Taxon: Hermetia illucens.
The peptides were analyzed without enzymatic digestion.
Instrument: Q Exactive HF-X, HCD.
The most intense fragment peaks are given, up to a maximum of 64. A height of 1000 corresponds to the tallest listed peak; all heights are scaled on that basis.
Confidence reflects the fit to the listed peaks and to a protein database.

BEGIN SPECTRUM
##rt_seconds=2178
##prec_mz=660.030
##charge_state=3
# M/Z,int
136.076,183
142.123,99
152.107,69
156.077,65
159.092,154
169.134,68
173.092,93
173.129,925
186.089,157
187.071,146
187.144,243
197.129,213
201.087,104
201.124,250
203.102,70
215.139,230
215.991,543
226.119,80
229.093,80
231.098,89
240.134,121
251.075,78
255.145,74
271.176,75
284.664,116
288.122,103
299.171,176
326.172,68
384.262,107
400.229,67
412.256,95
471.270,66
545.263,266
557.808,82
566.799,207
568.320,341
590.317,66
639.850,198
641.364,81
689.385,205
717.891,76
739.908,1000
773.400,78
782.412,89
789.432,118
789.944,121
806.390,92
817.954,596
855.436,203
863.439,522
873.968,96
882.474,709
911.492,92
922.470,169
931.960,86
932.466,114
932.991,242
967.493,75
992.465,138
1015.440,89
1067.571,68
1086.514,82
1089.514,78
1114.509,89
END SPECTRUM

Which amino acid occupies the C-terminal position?
Arginine (R)

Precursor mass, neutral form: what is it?
M = (m/z − 1.00728) × 3 = 1977.068 Da.

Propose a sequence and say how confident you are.
LTEGVTVVRTPGAEPAGAPR
P(correct): 0.99

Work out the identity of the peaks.
y15(2+): 739.908
internal VT-CO: 173.129
y18(2+): 882.474
y17(2+): 817.954
y6: 568.320
internal VT: 201.124
a2: 187.144
y19(2+): 932.991
b2: 215.139
b2-H2O: 197.129
y14(2+): 689.385
y13(2+): 639.850
y10: 922.470
internal EG: 187.071
y6(2+): 284.664
internal AE: 201.087
internal TEG: 288.122
y18-NH3(2+): 873.968
internal AE-CO: 173.092
internal TE: 231.098
b13(2+): 641.364
internal PGA: 226.119
y2-NH3: 255.145
internal TE-CO: 203.102
b3-H2O: 326.172
y4: 400.229
y5: 471.270
y12(2+): 590.317

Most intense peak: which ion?
At m/z 739.908: y15(2+), corresponding to the last 15 residues (TVVRTPGAEPAGAPR), charge 2+.

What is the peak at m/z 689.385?
The ion y14(2+) accounts for m/z 689.385: the last 14 residues (VVRTPGAEPAGAPR), charge 2+.

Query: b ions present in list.
b2 and b13.

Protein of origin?
Osiris 7 (HERILL_LOCUS8122, A0A7R8UQV1), residues 75 to 94.